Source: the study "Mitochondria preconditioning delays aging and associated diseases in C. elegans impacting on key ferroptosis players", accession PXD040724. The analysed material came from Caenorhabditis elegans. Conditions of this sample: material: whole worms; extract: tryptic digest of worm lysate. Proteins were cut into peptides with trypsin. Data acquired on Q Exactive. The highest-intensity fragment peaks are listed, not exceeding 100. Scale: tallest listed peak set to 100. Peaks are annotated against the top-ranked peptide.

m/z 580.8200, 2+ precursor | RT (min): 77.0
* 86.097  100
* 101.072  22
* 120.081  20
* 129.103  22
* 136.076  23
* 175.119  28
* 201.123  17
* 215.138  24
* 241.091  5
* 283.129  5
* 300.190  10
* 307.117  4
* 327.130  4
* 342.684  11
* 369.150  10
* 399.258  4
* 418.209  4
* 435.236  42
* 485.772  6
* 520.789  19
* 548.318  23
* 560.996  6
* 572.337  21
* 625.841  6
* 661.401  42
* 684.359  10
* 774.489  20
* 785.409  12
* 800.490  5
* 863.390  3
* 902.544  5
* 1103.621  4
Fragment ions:
86.097,imm L/I
101.072,imm Q
136.076,imm Y
175.119,y1
241.091,b3-H2O
369.150,b4-H2O
418.209,y3-NH3
435.236,y3
548.318,y4
661.401,y5
774.489,y6
902.544,y7
ID: NGSQIIIPYR (90%)
Mods: none; Formula: C52H85N15O15; Calculated monoisotopic mass: 1159.6350 Da; Intensity explained: 60%; Measured neutral mass: 1159.625 Da